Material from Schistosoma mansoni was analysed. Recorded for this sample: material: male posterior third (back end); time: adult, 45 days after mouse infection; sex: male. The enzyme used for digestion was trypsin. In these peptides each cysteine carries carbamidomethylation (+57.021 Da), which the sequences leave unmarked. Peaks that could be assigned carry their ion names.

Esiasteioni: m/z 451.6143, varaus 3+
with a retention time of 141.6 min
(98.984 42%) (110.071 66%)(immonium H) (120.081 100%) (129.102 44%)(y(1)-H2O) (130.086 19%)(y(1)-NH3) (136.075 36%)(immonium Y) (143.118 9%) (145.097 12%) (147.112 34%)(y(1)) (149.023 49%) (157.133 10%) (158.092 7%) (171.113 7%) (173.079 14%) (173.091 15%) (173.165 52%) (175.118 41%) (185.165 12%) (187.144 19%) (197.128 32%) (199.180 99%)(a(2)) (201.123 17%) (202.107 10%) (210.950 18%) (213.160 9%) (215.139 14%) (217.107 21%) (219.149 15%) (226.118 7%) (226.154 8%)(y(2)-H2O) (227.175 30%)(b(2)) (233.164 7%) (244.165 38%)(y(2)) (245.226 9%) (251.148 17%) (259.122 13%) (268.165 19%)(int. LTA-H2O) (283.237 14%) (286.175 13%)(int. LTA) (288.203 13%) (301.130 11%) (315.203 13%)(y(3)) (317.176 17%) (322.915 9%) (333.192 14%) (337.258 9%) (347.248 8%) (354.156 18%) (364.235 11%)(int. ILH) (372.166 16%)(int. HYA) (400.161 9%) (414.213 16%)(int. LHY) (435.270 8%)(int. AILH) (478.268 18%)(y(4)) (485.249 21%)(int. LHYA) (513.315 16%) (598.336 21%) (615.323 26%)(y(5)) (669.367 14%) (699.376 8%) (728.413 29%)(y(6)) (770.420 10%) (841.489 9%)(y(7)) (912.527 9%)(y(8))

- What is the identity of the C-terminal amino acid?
  The residue is lysine (K).

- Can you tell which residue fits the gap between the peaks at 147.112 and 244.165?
  The gap amounts to 97.053; the matching residue is proline (P) at residue mass 97.053.

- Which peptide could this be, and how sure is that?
  LLLTAILHYAPK (almost certain, 99%)

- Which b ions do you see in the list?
  b2.

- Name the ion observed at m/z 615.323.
  The ion y(5) accounts for m/z 615.323: the last 5 residues (HYAPK), charge 1+.

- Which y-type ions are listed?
  y1, y2, y3, y4, y5, y6, y7 and y8.

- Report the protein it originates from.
  Putative guanine-nucleotide-exchange-factor (A0A5K4E9U7), residues 536 to 547 (other genes whose proteins hold it: 2).